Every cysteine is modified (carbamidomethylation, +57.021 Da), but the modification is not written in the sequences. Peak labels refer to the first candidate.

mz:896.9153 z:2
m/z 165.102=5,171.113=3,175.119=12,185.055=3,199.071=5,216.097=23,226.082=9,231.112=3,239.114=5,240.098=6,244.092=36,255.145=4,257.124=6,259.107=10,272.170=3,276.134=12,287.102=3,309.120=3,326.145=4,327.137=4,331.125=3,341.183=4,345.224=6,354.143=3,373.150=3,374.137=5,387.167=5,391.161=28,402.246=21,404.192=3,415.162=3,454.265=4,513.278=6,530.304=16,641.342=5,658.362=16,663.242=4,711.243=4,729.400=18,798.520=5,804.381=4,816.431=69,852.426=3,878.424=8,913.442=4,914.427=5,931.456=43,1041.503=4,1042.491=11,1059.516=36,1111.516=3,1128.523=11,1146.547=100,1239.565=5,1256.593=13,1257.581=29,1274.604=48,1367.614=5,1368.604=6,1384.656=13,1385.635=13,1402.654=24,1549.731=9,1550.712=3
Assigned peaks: [(175.12, "y1"), (345.22, "y3"), (402.25, "y4"), (530.30, "y5"), (658.36, "y6"), (729.40, "y7"), (816.43, "y8"), (931.46, "y9"), (1059.52, "y10"), (1146.55, "y11"), (1274.60, "y12"), (1402.65, "y13"), (1549.73, "y14"), (244.09, "b2"), (391.16, "b3"), (513.28, "y5-NH3"), (641.34, "y6-NH3"), (913.44, "y9-H2O"), (914.43, "y9-NH3"), (1041.50, "y10-H2O"), (1042.49, "y10-NH3"), (1256.59, "y12-H2O"), (1257.58, "y12-NH3"), (1384.66, "y13-H2O"), (1385.64, "y13-NH3"), (226.08, "b2-H2O"), (373.15, "b3-H2O"), (374.14, "b3-NH3"), (216.10, "a2"), (171.11, "internal GL"), (257.12, "internal QQ"), (276.13, "internal FQ"), (331.13, "internal SQD"), (404.19, "internal FQQ")]
Likeliest peptide: NEFQQSQDSAQQGGLR [high, 99%]
Mods: none | Intensity explained: 83% | Bond coverage: 13 of 15 | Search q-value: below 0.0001 | Protein: Uncharacterized protein (g.33526, A0A1B6EZ02) | Location: 20-35 | Residues the ladder does not order: N1-E2, G14-L15

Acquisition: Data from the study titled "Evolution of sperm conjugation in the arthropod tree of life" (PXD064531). Sample details: organism: Cuerna striata; material: spermatostyles (pooled from several males); extract: SDS-PAGE gel slice, in-gel tryptic digest; fraction: gel slice 3. Digestion was done with trypsin. Instrument = Orbitrap Fusion Lumos.